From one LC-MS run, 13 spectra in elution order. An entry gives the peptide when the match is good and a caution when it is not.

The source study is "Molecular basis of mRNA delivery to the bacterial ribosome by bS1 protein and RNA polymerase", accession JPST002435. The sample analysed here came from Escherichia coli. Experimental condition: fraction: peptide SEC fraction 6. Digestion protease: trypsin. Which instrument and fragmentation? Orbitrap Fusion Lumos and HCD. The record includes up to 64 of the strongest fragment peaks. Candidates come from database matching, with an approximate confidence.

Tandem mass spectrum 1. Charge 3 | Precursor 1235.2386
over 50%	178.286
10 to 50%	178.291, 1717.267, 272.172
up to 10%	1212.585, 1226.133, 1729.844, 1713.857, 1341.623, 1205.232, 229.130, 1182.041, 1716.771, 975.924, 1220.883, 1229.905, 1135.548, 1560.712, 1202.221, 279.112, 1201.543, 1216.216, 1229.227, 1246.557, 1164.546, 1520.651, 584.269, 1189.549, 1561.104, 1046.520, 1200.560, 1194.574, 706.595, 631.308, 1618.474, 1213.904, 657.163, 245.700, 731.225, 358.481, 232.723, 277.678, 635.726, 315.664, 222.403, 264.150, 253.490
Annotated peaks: 272.172 (y(2)+) | 584.269 (b(6)+) | 975.924 (b(17)++) | 1182.041 (b(21)++) | 1194.574 (y(11)-H2O+) | 1212.585 (y(11)+) | 1213.904 (parent-CH4SO+++) | 1229.227 (parent-H2O+++) | 1246.557 (b(22)++) | 1341.623 (y(12)+) | 1560.712 (y(27)++) | 1716.771 (b(31)++) | 1717.267 (b(31)++ M+1)
Ranking:
1. TPEGQAPEEIIM[Oxidation]DQHEEIEAVEPE[Methyl]ASAEQVDPR, 0.15
2. TPEGQAPEEIIM[Oxidation]DQHEEIEAVEPEASAE[Methyl]QVDPR, 0.15
3. TPEGQAPEEIIM[Oxidation]DQHEEIEAVEPEASAEQVD[Methyl]PR, 0.05
Precursor neutral mass: 3702.694 Da

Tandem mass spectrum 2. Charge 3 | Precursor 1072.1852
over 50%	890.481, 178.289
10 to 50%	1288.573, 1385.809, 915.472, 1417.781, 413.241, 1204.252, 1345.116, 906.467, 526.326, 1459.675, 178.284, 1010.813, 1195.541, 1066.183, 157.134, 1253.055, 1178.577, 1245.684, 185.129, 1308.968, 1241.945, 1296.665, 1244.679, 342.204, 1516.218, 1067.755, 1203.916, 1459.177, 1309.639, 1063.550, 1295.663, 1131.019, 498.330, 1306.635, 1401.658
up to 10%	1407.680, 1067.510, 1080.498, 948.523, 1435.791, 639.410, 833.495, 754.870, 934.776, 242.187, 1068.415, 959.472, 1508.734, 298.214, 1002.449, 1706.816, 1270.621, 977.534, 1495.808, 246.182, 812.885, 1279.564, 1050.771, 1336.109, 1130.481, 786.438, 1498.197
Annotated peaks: 157.134 (a(2)+) | 185.129 (b(2)+) | 246.182 (y(2)+) | 298.214 (b(3)+) | 342.204 (int(LLD)) | 413.241 (b(4)+) | 498.330 (a(5)+) | 526.326 (b(5)+) | 639.410 (b(6)+) | 754.870 (y(13)++) | 833.495 (y(7)+) | 948.523 (y(8)+) | 1002.449 (y(18)++) | 1010.813 (y(27)+++) | 1063.550 (y(9)+) | 1066.183 (parent-H2O+++) | 1131.019 (y(20)++) | 1178.577 (y(10)+) | 1195.541 (y(21)++) | 1253.055 (y(22)++) | 1279.564 (y(23)-H2O++) | 1288.573 (y(23)++) | 1306.635 (y(11)+) | 1336.109 (y(24)-H2O++) | 1345.116 (y(24)++) | 1401.658 (y(25)++) | 1407.680 (y(12)+) | 1459.177 (y(26)++) | 1459.675 (y(26)++ M+1) | 1508.734 (y(13)+) | 1706.816 (b(16)+)
Ranking:
1. ALLDILADEKEN[Ammonia-loss]GPEDTTQDDDMKQSIVK, 0.70
Precursor neutral mass: 3213.534 Da

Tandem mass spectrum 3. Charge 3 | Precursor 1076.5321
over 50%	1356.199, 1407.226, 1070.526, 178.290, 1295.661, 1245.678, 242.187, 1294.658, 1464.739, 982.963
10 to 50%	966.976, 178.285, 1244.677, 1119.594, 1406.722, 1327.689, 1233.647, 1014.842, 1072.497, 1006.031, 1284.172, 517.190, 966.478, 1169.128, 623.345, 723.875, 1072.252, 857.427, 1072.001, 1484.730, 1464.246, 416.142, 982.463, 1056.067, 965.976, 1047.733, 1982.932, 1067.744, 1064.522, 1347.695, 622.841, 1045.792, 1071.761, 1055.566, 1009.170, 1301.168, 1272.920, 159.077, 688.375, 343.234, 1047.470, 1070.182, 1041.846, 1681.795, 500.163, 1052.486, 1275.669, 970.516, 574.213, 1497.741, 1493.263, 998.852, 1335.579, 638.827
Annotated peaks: none made
Ranking: no peptide assigned
Precursor neutral mass: 3226.574 Da

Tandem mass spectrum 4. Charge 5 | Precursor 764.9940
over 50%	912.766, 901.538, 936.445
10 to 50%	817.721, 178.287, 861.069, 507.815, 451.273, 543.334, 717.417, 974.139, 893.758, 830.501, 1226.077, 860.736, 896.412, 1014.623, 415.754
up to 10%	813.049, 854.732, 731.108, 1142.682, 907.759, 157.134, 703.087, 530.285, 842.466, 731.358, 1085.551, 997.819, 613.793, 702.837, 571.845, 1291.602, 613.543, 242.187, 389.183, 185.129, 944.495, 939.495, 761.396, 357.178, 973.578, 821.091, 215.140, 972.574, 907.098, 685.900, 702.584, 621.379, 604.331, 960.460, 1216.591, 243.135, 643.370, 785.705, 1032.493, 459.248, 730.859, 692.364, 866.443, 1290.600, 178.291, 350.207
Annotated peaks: 157.134 (int(LA-CO)) | 185.129 (int(LA)) | 350.207 (b(7)-H2O++) | 357.178 (int(AGVE)) | 389.183 (int(PYQ)) | 415.754 (b(8)++) | 451.273 (b(9)++) | 459.248 (y(3)+) | 507.815 (b(10)++) | 530.285 (y(4)+) | 543.334 (b(11)++) | 571.845 (b(12)++) | 604.331 (b(6)+) | 621.379 (b(13)++) | 643.370 (y(5)+) | 685.900 (b(14)++) | 717.417 (b(7)+) | 761.396 (parent-H2O^5) | 817.721 (y(20)+++) | 830.501 (b(8)+) | 842.466 (y(7)+) | 860.736 (y(21)+++) | 861.069 (y(21)+++ M+1) | 893.758 (y(22)+++) | 896.412 (y(15)++) | 901.538 (b(9)+) | 912.766 (y(23)+++) | 936.445 (y(24)+++) | 960.460 (y(16)++) | 974.139 (y(25)+++) | 997.819 (y(26)+++) | 1014.623 (b(10)+) | 1085.551 (y(9)+) | 1142.682 (b(12)+) | 1216.591 (y(10)+) | 1226.077 (y(20)++) | 1290.600 (y(21)++)
Ranking:
1. KTSSLSILAIAGVEPYQE[Methyl]KPGEEYMNEAQLAHFR, 0.85
Elemental formula: C170H266N44O54S; Share of listed intensity explained: 80%; Precursor neutral mass: 3819.934 Da

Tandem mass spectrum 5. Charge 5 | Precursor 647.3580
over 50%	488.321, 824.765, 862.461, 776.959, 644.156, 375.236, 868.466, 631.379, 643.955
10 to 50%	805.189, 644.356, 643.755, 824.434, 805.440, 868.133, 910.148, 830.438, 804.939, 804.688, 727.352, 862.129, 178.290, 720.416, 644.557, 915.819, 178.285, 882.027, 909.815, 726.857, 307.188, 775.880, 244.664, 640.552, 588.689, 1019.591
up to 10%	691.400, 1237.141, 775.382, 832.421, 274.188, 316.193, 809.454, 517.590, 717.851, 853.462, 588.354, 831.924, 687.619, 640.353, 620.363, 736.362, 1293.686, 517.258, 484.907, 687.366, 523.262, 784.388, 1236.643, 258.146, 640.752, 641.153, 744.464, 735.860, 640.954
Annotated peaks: 244.664 (y(4)++) | 258.146 (int(KE)) | 274.188 (y(2)+) | 307.188 (y(5)-H2O++) | 316.193 (y(5)++) | 375.236 (y(3)+) | 488.321 (y(4)+) | 523.262 (b(13)+++) | 588.354 (y(15)+++) | 588.689 (y(15)+++ M+1) | 631.379 (y(5)+) | 643.755 (parent-H2O^5) | 643.955 (parent-NH3^5) | 644.156 (parent-NH3^5 M+1) | 644.356 (parent-NH3^5 M+2) | 644.557 (parent-NH3^5 M+3) | 720.416 (y(12)++) | 726.857 (b(12)-H2O++) | 727.352 (b(12)-NH3++) | 735.860 (b(12)++) | 736.362 (b(12)++ M+1) | 744.464 (y(6)+) | 775.382 (b(13)-H2O++) | 775.880 (b(13)-NH3++) | 776.959 (y(13)++) | 784.388 (b(13)++) | 830.438 (b(21)+++) | 831.924 (b(14)-H2O++) | 832.421 (b(14)-NH3++) | 868.133 (b(22)+++) | 868.466 (b(22)+++ M+1) | 882.027 (y(15)++) | 915.819 (b(23)+++) | 1236.643 (b(21)-NH3++) | 1237.141 (b(21)-NH3++ M+1)
Ranking:
1. QPE[Methyl]VKEEKPEFDPILLRPVDDLE[Methyl]LTVR, 0.10
2. QPEVKE[Methyl]EKPEFDPILLRPVDDLE[Methyl]LTVR, 0.10
3. QPEVKEE[Methyl]KPEFDPILLRPVDDLE[Methyl]LTVR, 0.10
4. QPEVKEEKPE[Methyl]FDPILLRPVDDLE[Methyl]LTVR, 0.10
Precursor neutral mass: 3231.754 Da

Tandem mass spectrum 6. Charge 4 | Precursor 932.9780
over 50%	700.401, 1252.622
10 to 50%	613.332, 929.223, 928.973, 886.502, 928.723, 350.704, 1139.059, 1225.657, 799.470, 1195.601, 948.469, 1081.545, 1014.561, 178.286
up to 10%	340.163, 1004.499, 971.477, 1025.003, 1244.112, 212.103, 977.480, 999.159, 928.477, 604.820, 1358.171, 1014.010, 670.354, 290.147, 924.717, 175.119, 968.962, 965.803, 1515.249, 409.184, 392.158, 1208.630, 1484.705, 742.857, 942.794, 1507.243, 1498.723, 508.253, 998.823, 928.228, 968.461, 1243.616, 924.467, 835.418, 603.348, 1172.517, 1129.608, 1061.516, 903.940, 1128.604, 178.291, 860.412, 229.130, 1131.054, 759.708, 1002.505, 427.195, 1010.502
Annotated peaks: none made
Ranking: unknown
Precursor neutral mass: 3727.883 Da

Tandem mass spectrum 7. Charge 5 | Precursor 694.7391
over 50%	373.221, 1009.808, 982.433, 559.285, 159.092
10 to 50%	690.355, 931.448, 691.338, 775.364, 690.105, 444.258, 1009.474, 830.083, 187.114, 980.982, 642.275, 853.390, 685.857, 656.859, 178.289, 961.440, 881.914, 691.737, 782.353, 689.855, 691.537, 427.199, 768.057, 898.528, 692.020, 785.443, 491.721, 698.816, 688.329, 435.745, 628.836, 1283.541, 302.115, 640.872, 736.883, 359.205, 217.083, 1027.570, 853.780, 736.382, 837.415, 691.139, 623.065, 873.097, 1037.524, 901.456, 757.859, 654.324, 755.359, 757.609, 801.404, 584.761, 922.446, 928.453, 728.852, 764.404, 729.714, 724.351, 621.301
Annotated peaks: 159.092 (immonium W) | 187.114 (y(3)++) | 217.083 (int(SE)) | 302.115 (int(WD)) | 373.221 (y(3)+) | 427.199 (b(7)++) | 444.258 (y(4)+) | 491.721 (b(8)++) | 559.285 (y(5)+) | 584.761 (b(9)++) | 621.301 (y(16)+++) | 642.275 (b(10)++) | 654.324 (y(17)+++) | 688.329 (y(6)+) | 691.139 (parent-H2O^5) | 691.338 (parent-NH3^5) | 691.537 (parent-NH3^5 M+1) | 691.737 (parent-NH3^5 M+2) | 692.020 (y(18)+++) | 698.816 (b(11)++) | 729.714 (y(19)+++) | 755.359 (b(12)++) | 768.057 (y(20)+++) | 775.364 (y(7)+) | 782.353 (b(6)+) | 830.083 (y(21)+++) | 853.390 (b(7)+) | 873.097 (y(22)+++) | 881.914 (y(15)++) | 922.446 (y(16)-H2O++) | 931.448 (y(16)++) | 961.440 (y(8)+) | 980.982 (y(17)++) | 982.433 (b(8)+) | 1009.474 (b(25)+++) | 1009.808 (b(25)+++ M+1) | 1037.524 (y(18)++) | 1283.541 (b(10)+)
Ranking:
1. LEHLC[Carbamidomethyl]EAEWDLLVVDEAHHLVWSEDAPSR[Methyl], 0.80
Precursor neutral mass: 3468.659 Da

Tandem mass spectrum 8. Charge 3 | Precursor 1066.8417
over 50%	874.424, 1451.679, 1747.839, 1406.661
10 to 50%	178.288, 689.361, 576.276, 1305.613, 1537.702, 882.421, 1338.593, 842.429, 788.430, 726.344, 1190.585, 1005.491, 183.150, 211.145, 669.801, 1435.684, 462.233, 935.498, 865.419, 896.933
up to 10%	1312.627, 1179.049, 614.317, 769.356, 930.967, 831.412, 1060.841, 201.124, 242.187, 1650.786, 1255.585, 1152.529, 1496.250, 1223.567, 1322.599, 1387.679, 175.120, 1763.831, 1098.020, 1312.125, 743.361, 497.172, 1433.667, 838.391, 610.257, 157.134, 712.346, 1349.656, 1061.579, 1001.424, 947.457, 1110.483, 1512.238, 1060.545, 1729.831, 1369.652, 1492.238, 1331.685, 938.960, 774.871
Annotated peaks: 175.120 (y(1)+) | 183.150 (int(IP-CO)) | 201.124 (a(2)+) | 211.145 (int(IP)) | 242.187 (int(IK)) | 462.233 (y(4)+) | 497.172 (int(YM[Oxidation]GE)) | 576.276 (y(5)+) | 614.317 (b(5)+) | 669.801 (b(11)++) | 689.361 (y(6)+) | 726.344 (b(12)++) | 743.361 (b(6)+) | 769.356 (y(14)++) | 774.871 (b(13)++) | 788.430 (y(7)+) | 831.412 (b(14)++) | 842.429 (b(7)+) | 865.419 (y(16)-H2O++) | 874.424 (y(16)++) | 896.933 (b(15)++) | 930.967 (y(17)++) | 935.498 (y(8)+) | 947.457 (b(16)++) | 1005.491 (b(8)+) | 1060.841 (parent-H2O+++) | 1152.529 (b(9)+) | 1179.049 (y(21)++) | 1190.585 (y(11)+) | 1255.585 (b(22)++) | 1305.613 (y(12)+) | 1312.125 (b(23)++) | 1312.627 (b(23)++ M+1) | 1338.593 (b(11)+) | 1387.679 (b(12)-CH4SO+) | 1406.661 (y(13)+) | 1433.667 (b(12)-H2O+) | 1451.679 (b(12)+) | 1537.702 (y(14)+) | 1650.786 (y(15)+) | 1729.831 (y(16)-H2O+) | 1747.839 (y(16)+)
Ranking:
1. DIKEQEVYM[Oxidation]GEIPLMTDN[Ammonia-loss]GTFVINGTER, 0.70
Precursor neutral mass: 3197.503 Da

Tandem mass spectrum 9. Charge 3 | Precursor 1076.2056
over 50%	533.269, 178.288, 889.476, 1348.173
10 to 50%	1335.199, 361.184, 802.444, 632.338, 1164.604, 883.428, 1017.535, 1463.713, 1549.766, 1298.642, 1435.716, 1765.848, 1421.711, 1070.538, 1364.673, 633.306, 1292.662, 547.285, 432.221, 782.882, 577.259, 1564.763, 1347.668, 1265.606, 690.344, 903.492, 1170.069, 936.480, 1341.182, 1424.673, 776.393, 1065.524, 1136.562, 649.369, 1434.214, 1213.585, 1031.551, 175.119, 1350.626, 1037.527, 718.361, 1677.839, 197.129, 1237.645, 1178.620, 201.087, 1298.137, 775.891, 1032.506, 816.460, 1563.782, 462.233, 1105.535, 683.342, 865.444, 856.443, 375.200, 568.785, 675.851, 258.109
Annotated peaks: 175.119 (y(1)+) | 201.087 (int(EA)) | 258.109 (int(QE)) | 361.184 (y(3)+) | 432.221 (y(4)+) | 533.269 (y(5)+) | 568.785 (b(10)++) | 632.338 (y(6)+) | 633.306 (b(11)++) | 649.369 (b(5)+) | 718.361 (b(13)++) | 782.882 (b(14)++) | 802.444 (y(8)+) | 865.444 (b(7)+) | 889.476 (y(9)+) | 936.480 (b(8)+) | 1017.535 (y(10)+) | 1037.527 (a(9)+) | 1065.524 (b(9)+) | 1105.535 (b(19)++) | 1136.562 (b(10)+) | 1164.604 (y(11)+) | 1265.606 (b(11)+) | 1292.662 (y(12)+) | 1298.137 (b(23)++) | 1298.642 (b(23)++ M+1) | 1347.668 (b(24)++) | 1348.173 (b(24)++ M+1) | 1364.673 (b(12)+) | 1421.711 (y(13)+) | 1435.716 (b(13)+) | 1549.766 (y(14)+) | 1564.763 (b(14)+) | 1677.839 (b(15)+)
Ranking:
1. K[Formyl]HEIISEAEAEVAEIQEQFQSGLVTAGER, 0.90
Elemental formula: C138H220N38O51; Share of listed intensity explained: 59%; Precursor neutral mass: 3225.595 Da

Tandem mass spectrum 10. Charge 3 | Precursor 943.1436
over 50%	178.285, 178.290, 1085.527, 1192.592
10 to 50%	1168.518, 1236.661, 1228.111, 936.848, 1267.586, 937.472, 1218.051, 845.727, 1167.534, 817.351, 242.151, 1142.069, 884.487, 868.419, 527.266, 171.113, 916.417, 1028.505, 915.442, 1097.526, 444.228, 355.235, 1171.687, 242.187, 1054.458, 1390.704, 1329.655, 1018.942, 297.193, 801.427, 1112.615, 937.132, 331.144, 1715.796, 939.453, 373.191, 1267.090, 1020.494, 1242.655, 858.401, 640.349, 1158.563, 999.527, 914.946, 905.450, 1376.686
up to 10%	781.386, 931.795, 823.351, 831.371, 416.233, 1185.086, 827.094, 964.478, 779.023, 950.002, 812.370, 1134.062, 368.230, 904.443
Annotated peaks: none made
Ranking: unassigned
Precursor neutral mass: 2826.409 Da

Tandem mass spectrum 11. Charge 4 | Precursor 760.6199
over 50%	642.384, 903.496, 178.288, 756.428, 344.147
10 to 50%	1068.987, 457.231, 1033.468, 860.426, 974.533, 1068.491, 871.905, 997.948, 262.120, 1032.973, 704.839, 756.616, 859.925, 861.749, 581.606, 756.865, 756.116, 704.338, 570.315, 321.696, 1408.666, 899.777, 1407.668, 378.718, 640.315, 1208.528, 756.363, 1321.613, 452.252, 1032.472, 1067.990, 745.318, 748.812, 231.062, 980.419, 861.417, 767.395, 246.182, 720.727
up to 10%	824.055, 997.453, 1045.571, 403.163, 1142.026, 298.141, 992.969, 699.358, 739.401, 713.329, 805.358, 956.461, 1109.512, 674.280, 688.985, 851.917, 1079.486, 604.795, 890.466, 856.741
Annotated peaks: 231.062 (b(2)+) | 246.182 (y(2)+) | 262.120 (int(FN)) | 298.141 (int(PEA)) | 321.696 (y(6)++) | 344.147 (b(3)+) | 378.718 (y(7)++) | 452.252 (y(8)++) | 457.231 (b(4)+) | 570.315 (b(5)+) | 642.384 (y(6)+) | 674.280 (int(PEGEFN)) | 699.358 (b(6)+) | 739.401 (y(7)-NH3+) | 756.116 (parent-H2O++++) | 756.363 (parent-NH3++++) | 756.428 (y(7)+) | 756.616 (parent-NH3++++ M+1) | 756.865 (parent-NH3++++ M+2) | 859.925 (y(16)++) | 860.426 (y(16)++ M+1) | 903.496 (y(8)+) | 974.533 (y(9)+) | 980.419 (b(9)+) | 1045.571 (y(10)+) | 1079.486 (b(10)+) | 1208.528 (b(11)+) | 1321.613 (b(12)+)
Ranking:
1. DDLLLEEGAVELPEGEFNAAFNPEAVVK, carrying an aluminium ion in place of three protons (+23.958 Da) at an undetermined site, 0.90
Precursor neutral mass: 3038.450 Da

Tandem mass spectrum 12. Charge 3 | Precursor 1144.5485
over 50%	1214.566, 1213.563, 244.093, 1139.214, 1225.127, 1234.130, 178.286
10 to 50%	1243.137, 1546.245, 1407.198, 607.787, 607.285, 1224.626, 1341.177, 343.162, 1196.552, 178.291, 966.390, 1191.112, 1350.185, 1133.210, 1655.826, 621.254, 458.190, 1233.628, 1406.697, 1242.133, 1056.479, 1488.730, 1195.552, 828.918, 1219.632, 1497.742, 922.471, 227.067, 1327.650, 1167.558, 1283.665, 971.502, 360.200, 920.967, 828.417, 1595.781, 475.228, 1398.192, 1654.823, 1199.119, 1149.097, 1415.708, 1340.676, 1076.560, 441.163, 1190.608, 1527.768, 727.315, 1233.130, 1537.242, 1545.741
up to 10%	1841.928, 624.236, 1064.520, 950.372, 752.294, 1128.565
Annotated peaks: 227.067 (b(2)-NH3+) | 244.093 (b(2)+) | 343.162 (b(3)+) | 360.200 (y(3)+) | 441.163 (b(4)-NH3+) | 458.190 (b(4)+) | 475.228 (y(4)+) | 607.285 (y(10)++) | 607.787 (y(10)++ M+1) | 621.254 (b(5)+) | 727.315 (y(6)+) | 752.294 (b(6)+) | 920.967 (y(17)++) | 966.390 (b(8)+) | 1195.552 (y(10)-H2O+) | 1213.563 (y(10)+) | 1214.566 (y(10)+ M+1) | 1224.626 (y(23)-H2O++) | 1225.127 (y(23)-H2O++ M+1) | 1233.628 (y(23)++) | 1234.130 (y(23)++ M+1) | 1340.676 (y(25)++) | 1341.177 (y(25)++ M+1) | 1654.823 (y(15)+) | 1655.826 (y(15)+ M+1)
Ranking:
1. DQVDYMDVSTQ[Ammonia-loss]QVVSVGASLIPFLEHDDANR, 0.20
2. DQVDYMDVSTQQ[Ammonia-loss]VVSVGASLIPFLEHDDANR, 0.20
Precursor neutral mass: 3430.624 Da

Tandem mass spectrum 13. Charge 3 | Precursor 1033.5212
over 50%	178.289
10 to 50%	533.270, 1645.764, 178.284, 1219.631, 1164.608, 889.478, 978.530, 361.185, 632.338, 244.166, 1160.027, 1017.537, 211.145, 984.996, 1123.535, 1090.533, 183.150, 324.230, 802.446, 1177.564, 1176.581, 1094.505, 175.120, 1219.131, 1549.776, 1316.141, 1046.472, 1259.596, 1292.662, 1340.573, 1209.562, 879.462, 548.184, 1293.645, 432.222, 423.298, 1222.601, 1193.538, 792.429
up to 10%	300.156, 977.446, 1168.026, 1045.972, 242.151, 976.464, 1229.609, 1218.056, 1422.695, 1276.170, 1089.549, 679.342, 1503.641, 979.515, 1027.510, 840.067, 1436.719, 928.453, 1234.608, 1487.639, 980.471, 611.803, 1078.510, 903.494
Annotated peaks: 175.120 (y(1)+) | 361.185 (y(3)+) | 432.222 (y(4)+) | 533.270 (y(5)+) | 611.803 (b(11)++) | 632.338 (y(6)+) | 802.446 (y(8)+) | 889.478 (y(9)+) | 979.515 (y(18)-H2O++) | 980.471 (b(9)+) | 1017.537 (y(10)+) | 1027.510 (parent-H2O+++) | 1123.535 (b(10)+) | 1164.608 (y(11)+) | 1177.564 (b(21)++) | 1222.601 (b(11)+) | 1292.662 (y(12)+) | 1293.645 (b(12)+) | 1549.776 (b(14)+)
Ranking:
1. HEIISEAEAE[Methyl]VAE[Methyl]IQEQFQSGLVTAGER, 0.50
2. HEIISEAEAE[Methyl]VAEIQE[Methyl]QFQSGLVTAGER, 0.15
3. HE[Methyl]IISEAEAEVAE[Methyl]IQEQFQSGLVTAGER, 0.05
4. HEIISEAE[Methyl]AEVAE[Methyl]IQEQFQSGLVTAGER, 0.05
Precursor neutral mass: 3097.542 Da